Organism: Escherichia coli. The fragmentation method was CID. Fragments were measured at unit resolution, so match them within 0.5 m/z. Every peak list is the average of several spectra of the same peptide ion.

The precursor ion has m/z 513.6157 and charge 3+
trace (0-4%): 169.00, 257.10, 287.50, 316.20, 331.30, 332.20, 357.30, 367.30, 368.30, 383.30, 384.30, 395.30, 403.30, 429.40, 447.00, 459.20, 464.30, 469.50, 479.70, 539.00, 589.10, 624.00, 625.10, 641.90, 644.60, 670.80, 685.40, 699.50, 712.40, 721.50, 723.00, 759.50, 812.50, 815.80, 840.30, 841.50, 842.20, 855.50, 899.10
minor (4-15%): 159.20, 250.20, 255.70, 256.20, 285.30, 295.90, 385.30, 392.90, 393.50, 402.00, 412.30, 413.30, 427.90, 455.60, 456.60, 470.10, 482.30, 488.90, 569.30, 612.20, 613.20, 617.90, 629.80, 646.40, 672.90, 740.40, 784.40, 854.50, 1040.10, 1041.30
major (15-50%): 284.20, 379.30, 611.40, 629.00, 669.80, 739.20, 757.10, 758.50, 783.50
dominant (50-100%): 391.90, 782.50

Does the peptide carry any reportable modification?
Nope.

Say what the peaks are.
y4 at 402.00; y5++ at 250.20; y7 at 782.50; y7++ at 391.90; y8++ at 455.60; y11++ at 613.20; y12++ at 669.80; b6 at 629.00; b7 at 757.10; b7++ at 379.30; b7-H2O at 739.20; y7 M+1 at 783.50

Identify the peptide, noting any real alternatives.
LSLSDLQPWPAGVR (0.99)

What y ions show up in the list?
y4, y5, y7, y8, y11 and y12.

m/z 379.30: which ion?
It is b7++ at m/z 379.30: the first 7 residues (LSLSDLQ), charge 2+.